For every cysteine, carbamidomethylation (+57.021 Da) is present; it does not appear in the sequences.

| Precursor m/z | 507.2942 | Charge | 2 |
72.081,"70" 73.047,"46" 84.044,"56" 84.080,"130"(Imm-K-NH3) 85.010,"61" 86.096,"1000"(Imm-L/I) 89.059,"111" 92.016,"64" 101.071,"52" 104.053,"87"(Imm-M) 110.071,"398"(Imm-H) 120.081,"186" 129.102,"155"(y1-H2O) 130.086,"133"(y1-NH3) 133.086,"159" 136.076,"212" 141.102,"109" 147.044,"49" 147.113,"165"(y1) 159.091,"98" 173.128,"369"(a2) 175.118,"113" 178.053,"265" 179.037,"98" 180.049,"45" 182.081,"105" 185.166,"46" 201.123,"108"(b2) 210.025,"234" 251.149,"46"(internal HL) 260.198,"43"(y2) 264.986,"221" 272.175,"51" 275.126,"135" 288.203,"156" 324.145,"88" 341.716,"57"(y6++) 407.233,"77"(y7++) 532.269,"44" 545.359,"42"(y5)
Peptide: SLMHLTALK
Probability: 0.75

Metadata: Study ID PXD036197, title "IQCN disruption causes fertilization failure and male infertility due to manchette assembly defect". Origin (species): Mus musculus. The study examines how loss of the IQ-motif protein IQCN causes sperm head defects and fertilization failure. Calmodulin was immunoprecipitated from testes of wild-type and Iqcn knockout mice (two per group) and co-precipitated proteins were quantified label-free by LC-MS to find calmodulin-binding proteins altered by IQCN loss. The sample: strain: C57BL/6J; material: testis; time: 8 weeks of age; extract: calmodulin immunoprecipitation eluate. The digest was prepared with trypsin. These spectra were measured on Q Exactive HF. Charge deconvolution was applied to those fragments whose charge was readable.